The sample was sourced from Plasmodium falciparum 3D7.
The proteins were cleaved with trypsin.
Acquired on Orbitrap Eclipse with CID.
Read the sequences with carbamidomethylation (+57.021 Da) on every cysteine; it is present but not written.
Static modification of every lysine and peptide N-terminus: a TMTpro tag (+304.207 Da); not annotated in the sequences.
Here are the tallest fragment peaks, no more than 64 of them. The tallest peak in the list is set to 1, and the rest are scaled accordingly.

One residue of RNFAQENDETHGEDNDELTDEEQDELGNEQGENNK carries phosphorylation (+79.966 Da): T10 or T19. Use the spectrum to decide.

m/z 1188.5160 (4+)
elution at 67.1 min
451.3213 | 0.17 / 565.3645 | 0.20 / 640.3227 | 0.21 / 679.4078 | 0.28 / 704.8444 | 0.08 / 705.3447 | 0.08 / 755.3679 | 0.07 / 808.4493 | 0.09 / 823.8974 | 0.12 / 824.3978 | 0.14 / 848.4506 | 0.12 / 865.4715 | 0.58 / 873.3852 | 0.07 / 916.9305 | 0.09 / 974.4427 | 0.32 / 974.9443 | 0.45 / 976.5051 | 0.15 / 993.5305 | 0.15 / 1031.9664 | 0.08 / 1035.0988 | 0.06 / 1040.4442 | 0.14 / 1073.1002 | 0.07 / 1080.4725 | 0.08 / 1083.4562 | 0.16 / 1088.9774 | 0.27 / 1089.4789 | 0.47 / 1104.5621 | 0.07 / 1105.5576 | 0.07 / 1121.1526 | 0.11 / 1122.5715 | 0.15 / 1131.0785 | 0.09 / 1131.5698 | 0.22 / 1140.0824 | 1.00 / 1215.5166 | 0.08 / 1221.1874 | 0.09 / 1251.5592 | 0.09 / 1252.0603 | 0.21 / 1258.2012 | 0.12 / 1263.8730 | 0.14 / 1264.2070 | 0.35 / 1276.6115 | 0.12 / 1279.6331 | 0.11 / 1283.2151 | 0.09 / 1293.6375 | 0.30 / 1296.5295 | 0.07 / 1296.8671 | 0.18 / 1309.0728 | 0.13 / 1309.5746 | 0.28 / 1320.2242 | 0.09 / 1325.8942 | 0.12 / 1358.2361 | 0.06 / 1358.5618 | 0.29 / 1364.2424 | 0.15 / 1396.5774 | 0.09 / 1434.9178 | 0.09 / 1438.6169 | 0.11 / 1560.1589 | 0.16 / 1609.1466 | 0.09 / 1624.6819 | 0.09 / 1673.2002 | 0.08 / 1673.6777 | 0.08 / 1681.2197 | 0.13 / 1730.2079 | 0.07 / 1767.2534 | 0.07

T19 fits b11^2 at 823.8974, b14^2 at 974.4427 and b16^2 at 1088.9774; the alternative, T10, fails to. Modified at T19: RNFAQENDETHGEDNDELT[+79.9663]DEEQDELGNEQGENNK.

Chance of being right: 0.99
Peak identities: 451.3213 = y1; 565.3645 = y2; 640.3227 = b8^2; 679.4078 = y3; 704.8444 = b9^2; 705.3447 = b9^2 iso1; 755.3679 = b10^2; 808.4493 = y4; 823.8974 = b11^2; 824.3978 = b11^2 iso1; 848.4506 = y5-NH3; 865.4715 = y5; 916.9305 = b13^2; 974.4427 = b14^2; 974.9443 = b14^2 iso1; 976.5051 = y6-NH3; 993.5305 = y6; 1080.4725 = b16-NH3^2; 1088.9774 = b16^2; 1089.4789 = b16^2 iso1; 1104.5621 = y7-H2O; 1105.5576 = y7-H2O iso1; 1122.5715 = y7; 1251.5592 = b19-H3PO4^2; 1252.0603 = b19-H3PO4^2 iso1; 1276.6115 = y9-NH3; 1279.6331 = b8; 1293.6375 = y9; 1309.0728 = b20-H3PO4^2; 1309.5746 = b20-H3PO4^2 iso1